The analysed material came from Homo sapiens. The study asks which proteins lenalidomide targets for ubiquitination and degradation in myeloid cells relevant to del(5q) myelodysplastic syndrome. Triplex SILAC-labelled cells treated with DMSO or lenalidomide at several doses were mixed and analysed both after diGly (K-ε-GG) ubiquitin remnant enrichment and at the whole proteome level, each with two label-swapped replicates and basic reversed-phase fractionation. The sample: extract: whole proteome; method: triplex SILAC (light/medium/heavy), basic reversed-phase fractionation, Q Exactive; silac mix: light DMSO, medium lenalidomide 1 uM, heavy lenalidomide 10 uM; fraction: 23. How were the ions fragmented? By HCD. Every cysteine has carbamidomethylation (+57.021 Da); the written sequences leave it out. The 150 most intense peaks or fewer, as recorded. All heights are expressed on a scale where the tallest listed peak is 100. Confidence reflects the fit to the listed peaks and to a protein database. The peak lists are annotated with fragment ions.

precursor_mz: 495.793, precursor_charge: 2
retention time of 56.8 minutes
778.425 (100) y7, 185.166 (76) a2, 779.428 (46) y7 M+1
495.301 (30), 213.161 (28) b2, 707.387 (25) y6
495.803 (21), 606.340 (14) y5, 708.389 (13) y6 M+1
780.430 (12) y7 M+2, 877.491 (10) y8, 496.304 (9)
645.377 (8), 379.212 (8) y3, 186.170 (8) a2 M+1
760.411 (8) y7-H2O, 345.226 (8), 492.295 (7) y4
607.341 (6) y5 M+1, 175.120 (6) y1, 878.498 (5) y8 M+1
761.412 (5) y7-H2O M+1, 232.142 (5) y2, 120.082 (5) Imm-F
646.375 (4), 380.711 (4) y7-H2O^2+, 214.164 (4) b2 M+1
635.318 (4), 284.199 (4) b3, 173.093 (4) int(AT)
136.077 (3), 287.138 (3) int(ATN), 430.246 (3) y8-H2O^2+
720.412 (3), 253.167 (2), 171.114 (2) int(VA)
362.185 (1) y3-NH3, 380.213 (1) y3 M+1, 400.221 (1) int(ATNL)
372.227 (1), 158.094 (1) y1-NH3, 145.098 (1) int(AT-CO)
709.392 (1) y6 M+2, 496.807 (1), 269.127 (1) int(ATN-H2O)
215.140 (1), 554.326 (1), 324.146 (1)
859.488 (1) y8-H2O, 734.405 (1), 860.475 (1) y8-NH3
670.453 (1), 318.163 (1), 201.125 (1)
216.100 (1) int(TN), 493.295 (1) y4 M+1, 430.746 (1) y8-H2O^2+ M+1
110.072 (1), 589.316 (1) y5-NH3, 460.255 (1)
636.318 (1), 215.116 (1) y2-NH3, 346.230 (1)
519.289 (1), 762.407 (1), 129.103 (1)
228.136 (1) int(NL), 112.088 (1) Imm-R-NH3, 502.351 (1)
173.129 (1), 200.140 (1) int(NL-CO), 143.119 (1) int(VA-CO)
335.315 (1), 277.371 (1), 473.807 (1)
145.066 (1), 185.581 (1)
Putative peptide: LVATNLFGR, probability 0.99
PTMs: none; Chemical formula: C45H75N13O12; Monoisotopic mass: 989.5658 Da; Intensity explained: 79%; Cleavages seen: 8 of 8; Observed mass: 989.571 Da; Residues the ladder does not order: none